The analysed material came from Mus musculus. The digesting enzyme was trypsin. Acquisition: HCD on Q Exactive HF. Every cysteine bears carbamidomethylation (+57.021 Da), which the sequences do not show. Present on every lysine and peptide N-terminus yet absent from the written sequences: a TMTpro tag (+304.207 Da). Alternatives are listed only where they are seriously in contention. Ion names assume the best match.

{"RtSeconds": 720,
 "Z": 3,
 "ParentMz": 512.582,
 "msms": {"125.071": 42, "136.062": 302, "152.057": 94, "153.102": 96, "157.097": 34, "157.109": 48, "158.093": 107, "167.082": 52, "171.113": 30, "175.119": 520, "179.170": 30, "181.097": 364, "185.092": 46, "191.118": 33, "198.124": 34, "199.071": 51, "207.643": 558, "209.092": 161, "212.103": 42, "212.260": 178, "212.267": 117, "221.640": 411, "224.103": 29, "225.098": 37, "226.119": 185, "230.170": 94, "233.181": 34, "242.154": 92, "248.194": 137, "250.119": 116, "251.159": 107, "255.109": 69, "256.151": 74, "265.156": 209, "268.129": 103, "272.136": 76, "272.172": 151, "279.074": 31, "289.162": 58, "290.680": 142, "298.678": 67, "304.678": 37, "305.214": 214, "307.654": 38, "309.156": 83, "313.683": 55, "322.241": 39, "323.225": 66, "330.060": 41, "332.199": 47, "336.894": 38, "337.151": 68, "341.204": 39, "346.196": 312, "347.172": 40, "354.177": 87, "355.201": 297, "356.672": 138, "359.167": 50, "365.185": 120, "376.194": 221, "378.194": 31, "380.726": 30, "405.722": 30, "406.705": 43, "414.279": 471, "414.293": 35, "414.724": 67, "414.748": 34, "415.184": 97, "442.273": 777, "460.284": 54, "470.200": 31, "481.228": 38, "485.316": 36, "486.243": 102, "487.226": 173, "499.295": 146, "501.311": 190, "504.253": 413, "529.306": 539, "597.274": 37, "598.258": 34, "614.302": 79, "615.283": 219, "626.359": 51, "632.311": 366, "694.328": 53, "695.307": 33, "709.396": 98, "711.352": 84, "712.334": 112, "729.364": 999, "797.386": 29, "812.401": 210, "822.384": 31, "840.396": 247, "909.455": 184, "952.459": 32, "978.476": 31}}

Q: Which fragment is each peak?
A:
- int SP-CO, 157.097
- y1-H2O, 157.109
- y1-NH3, 158.093
- int SP-H2O, 167.082
- y1, 175.119
- int SP, 185.092
- int PQ-CO, 198.124
- b1++, 221.640
- int PQ, 226.119
- b2-H2O++, 256.151
- b2++, 265.156
- y2-NH3, 272.136
- int PT[+79.9663], 279.074
- y2, 289.162
- b3-H2O++, 304.678
- intact tag, 305.214
- y5-H2O++, 307.654
- b3++, 313.683
- int PQQ, 354.177
- b4-H3PO4++, 355.201
- y6-NH3++, 356.672
- y3-NH3, 359.167
- y6++, 365.185
- y3, 376.194
- y7-H3PO4++, 406.705
- a1, 414.279
- b1, 442.273
- y4-H2O, 486.243
- y4-NH3, 487.226
- a2, 501.311
- y4, 504.253
- b2, 529.306
- y5-H2O, 614.302
- y5-NH3, 615.283
- b3, 626.359
- y5, 632.311
- b4-H3PO4, 709.396
- y6-H2O, 711.352
- y6-NH3, 712.334
- y6, 729.364
- y7-H3PO4, 812.401
- y8-H3PO4, 909.455

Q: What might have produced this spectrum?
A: HSPT[+79.9663]PQQSNR (prob. 0.99)

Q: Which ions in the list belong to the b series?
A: b1, b2 and b3.

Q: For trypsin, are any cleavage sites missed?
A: The peptide contains none.